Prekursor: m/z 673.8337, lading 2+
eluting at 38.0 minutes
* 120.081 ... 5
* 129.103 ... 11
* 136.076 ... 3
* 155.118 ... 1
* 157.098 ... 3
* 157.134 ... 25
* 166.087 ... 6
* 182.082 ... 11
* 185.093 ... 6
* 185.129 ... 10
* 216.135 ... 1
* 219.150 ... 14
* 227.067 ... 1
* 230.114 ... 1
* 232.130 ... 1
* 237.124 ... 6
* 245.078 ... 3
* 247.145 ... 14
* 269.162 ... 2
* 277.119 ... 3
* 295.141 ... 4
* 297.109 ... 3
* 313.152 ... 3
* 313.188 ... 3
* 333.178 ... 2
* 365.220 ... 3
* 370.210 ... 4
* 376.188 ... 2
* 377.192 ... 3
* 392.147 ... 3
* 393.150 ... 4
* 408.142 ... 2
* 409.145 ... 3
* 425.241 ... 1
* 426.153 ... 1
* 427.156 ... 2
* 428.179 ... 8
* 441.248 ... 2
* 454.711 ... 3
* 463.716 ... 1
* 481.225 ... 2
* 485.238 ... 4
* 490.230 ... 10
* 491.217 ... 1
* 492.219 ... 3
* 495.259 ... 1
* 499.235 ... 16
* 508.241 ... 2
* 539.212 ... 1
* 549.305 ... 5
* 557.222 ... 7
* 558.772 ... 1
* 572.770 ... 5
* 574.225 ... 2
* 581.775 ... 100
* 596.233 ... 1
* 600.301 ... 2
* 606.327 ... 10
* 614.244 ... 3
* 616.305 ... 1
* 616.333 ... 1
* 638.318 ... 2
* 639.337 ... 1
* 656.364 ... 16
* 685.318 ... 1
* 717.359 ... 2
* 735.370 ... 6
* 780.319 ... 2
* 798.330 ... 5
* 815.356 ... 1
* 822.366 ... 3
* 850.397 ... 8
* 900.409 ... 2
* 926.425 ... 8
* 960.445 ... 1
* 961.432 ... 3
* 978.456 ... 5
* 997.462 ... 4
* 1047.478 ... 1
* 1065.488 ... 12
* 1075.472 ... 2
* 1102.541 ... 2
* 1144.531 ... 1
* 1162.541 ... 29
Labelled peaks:
mz,ion
166.087,y1+
237.124,y2+
365.220,y3+
549.305,y5+
606.327,y6+
735.370,y7+
850.397,y8+
978.456,y9+
1065.488,y10+
1162.541,y11+
581.775,y11++
638.318,y12++
185.129,b2+
717.359,y7-H2O+
960.445,y9-H2O+
961.432,y9-NH3+
1047.478,y10-H2O+
1144.531,y11-H2O+
572.770,y11-H2O++
157.134,a2+
157.098,int(PS-CO)
185.093,int(PS)
216.135,int(SK)
227.067,int(DE-H2O)
245.078,int(DE)
295.141,int(PSQ-H2O)
313.152,int(PSQ)
313.188,int(PSK)
370.210,int(GPSK)
428.179,int(PSQD)
557.222,int(PSQDE)
614.244,int(PSQDEG)
120.081,imm(F)
Match: ALPSQDEGPSKAF
Match confidence: 99%
Formula: C59H91N15O21 | Intensity explained: 61% | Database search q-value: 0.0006 | Neutral mass: 1345.653 Da | Specificity: one end was not made by the enzyme

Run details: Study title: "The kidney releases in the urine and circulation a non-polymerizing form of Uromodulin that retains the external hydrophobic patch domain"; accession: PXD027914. Derived from Homo sapiens. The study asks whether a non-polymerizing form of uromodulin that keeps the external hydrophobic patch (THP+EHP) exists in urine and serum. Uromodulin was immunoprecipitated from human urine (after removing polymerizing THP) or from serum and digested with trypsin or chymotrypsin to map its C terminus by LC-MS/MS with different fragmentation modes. The sample: method: Orbitrap Fusion Lumos, chymotrypsin digest, EThcD. Proteolysis: chymotrypsin. For these spectra the fragmentation method was HCD.